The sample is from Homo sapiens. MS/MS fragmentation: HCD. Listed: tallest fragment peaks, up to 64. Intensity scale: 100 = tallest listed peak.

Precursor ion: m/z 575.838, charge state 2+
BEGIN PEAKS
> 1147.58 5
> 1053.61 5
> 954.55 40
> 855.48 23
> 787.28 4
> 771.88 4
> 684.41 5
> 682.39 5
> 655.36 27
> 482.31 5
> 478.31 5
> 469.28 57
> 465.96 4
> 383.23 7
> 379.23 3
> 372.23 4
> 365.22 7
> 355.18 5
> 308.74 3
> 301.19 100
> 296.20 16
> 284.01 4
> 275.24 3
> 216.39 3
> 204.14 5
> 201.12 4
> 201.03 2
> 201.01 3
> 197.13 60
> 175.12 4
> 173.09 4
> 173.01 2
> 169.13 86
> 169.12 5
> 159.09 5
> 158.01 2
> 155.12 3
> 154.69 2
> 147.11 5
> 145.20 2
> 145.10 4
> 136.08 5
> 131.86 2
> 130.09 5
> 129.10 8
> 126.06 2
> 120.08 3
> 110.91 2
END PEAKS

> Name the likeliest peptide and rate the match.
PVVSLWPAPGK
Confidence: 99%

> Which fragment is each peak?
y1 = 147.11, y2 = 204.14, y3 = 301.19, y4 = 372.23, y5 = 469.28, y6 = 655.36, y8 = 855.48, y9 = 954.55, y10 = 1053.61, b2 = 197.13, b3 = 296.20, b4 = 383.23, b6 = 682.39, y1-H2O = 129.10, y1-NH3 = 130.09, b4-H2O = 365.22, b5-H2O = 478.31, a2 = 169.13, internal SL = 201.12, internal WPA = 355.18, imm W = 159.09

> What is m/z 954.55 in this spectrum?
The peak at m/z 954.55 is y9: the last 9 residues (VSLWPAPGK), charge 1+.

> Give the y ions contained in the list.
y1, y2, y3, y4, y5, y6, y8, y9 and y10.

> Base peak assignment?
For m/z 301.19, the assignment is y3: the last 3 residues (PGK), charge 1+.

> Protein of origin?
Glycerophosphocholine cholinephosphodiesterase ENPP6 (ENPP6, Q6UWR7), residues 272 to 282.